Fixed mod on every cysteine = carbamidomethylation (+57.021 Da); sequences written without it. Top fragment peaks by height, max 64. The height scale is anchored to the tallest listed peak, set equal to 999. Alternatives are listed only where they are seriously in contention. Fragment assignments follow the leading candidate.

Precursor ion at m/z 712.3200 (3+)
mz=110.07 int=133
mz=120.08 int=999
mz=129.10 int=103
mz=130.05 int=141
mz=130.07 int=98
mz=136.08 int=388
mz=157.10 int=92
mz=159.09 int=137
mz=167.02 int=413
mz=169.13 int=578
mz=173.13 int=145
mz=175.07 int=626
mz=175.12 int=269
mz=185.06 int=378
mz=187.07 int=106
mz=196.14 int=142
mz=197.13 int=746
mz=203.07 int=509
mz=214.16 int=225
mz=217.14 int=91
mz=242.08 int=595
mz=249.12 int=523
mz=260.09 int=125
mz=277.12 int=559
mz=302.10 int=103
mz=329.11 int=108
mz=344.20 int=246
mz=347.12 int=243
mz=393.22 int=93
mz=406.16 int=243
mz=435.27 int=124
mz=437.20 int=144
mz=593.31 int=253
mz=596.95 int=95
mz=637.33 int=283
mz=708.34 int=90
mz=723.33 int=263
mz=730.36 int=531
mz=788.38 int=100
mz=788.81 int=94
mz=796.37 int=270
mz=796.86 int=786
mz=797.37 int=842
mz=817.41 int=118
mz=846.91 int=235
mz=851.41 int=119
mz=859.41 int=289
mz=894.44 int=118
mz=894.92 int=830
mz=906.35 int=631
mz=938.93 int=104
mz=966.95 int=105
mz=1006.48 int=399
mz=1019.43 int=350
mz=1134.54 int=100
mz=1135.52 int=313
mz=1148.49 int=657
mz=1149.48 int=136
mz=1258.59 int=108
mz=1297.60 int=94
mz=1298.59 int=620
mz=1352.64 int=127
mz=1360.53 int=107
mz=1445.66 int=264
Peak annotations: {"437.20": "y(4)", "593.31": "y(5)", "730.36": "y(6)", "859.41": "y(7)", "1006.48": "y(8)", "1135.52": "y(9)", "1298.59": "y(10)", "1445.66": "y(11)", "723.33": "y(11) 2+", "796.86": "y(12) 2+", "894.92": "y(14) 2+", "966.95": "y(16) 2+", "203.07": "b(2)", "260.09": "b(3)", "347.12": "b(4)", "185.06": "b(2)-H2O", "242.08": "b(3)-H2O", "329.11": "b(4)-H2O", "175.07": "a(2)", "169.13": "internal PV-CO", "197.13": "internal PV", "249.12": "internal EF-CO", "277.12": "internal EF", "344.20": "internal PVF", "406.16": "internal EFQ[Deamidated]", "110.07": "H immonium", "120.08": "F immonium", "136.08": "Y immonium", "797.37": "y(12) 2+ isotope"}
Best match: DSGSPVFFYEFQ[Deamidated]HRPSSF
Confidence in the match: secure, 99%
Competing matches: -
PTMs: deamidation on Q12
Calculated monoisotopic mass: 2133.9432 Da
Share of listed intensity explained: 67%
Species: Homo sapiens
Precursor neutral mass: 2133.938 Da
Residues whose order the peaks leave open: D1-S2, P5-V6, P15-F18

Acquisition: Derived from Homo sapiens. Fragmentation = HCD.